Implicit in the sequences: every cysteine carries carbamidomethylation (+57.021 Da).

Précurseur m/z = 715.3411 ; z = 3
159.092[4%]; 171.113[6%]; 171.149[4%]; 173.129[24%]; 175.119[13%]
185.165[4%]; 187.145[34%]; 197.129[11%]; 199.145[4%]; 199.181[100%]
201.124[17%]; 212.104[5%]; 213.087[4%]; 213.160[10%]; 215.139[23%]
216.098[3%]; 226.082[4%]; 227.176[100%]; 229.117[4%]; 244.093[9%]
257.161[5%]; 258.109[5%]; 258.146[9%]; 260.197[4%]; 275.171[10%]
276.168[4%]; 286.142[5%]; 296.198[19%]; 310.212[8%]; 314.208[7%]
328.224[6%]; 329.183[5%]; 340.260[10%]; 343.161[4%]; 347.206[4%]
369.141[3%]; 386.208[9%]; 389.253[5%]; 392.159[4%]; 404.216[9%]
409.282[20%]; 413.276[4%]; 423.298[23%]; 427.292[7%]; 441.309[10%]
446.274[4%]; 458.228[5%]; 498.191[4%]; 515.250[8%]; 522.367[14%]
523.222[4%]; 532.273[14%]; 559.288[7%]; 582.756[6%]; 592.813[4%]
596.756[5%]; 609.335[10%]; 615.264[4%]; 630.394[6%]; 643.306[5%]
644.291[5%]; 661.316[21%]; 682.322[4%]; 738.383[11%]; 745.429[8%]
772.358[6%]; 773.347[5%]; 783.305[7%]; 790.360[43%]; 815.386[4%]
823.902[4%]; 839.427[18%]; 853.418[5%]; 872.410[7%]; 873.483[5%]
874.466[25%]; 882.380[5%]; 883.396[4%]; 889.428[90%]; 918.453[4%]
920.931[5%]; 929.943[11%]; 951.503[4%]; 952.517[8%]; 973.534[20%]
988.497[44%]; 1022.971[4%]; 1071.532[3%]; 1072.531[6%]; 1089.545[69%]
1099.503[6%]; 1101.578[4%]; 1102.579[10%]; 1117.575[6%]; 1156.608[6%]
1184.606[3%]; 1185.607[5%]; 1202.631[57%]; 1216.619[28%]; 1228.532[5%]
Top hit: VADPDHDHTGFLTEYVATR
Estimated confidence: 90%
Not ruled out: n/a
Precursor mass error: +2.1 ppm; Cleavages seen: 14 of 18; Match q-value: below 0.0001; Protein: Mitogen-activated protein kinase 1 (MAPK1, P28482); Position in protein: 173-191; Precursor neutral mass: 2143.001 Da; Order taken from the database: P4-D5, H6-T9
Labelled peaks: 175.119 = y1, 276.168 = y2, 347.206 = y3, 446.274 = y4, 609.335 = y5, 738.383 = y6, 839.427 = y7, 952.517 = y8, 1156.608 = y10, 823.902 = y14^2, 929.943 = y16^2, 1022.971 = y18^2, 682.322 = y18^3, 171.113 = b2, 286.142 = b3, 523.222 = b10^2, 596.756 = b11^2, 815.386 = y14-NH3^2, 872.410 = y15-H2O^2, 920.931 = y16-H2O^2, 644.291 = b12-H2O^2, 258.146 = a3
Another precursor seems to contribute: IIITVVEEQEQK (2+, m/z 714.90): 227.176 = b2, 275.171 = y2, 340.260 = b3, 404.216 = y3, 441.309 = b4, 532.273 = y4, 661.316 = y5, 790.360 = y6, 889.428 = y7, 988.497 = y8, 1089.545 = y9, 1202.631 = y10

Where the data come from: Sample species: Homo sapiens. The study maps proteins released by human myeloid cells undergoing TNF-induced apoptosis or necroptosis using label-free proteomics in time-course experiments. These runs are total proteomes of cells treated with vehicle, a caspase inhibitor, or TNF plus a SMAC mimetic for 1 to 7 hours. Experimental condition: time: 7 h; method: label-free. Protein cleavage by trypsin. Ion dissociation was performed by HCD.